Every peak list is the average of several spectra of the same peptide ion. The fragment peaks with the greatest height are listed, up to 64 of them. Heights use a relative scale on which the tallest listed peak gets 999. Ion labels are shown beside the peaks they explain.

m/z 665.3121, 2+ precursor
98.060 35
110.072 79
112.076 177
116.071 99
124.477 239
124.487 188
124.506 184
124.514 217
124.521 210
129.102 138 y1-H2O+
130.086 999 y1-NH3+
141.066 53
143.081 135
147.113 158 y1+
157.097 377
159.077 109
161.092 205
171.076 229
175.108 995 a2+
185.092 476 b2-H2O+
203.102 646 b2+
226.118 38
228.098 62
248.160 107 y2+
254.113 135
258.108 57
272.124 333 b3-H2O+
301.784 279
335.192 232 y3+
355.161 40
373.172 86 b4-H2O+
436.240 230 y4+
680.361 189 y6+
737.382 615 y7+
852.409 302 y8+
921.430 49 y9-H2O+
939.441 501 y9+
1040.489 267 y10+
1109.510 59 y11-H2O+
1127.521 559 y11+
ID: TTSTSDGPFTSTK
Estimated probability: 0.99
Other candidates: none close
PTMs: none; Molecular formula: C55H88N14O24; Calculated monoisotopic mass: 1328.6096 Da; Matched intensity: 69%; Bond coverage: 10 of 12; Order not shown by the fragments: P8-F9

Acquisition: Sample source (organism): Escherichia coli. The spectra were recorded with HCD fragmentation.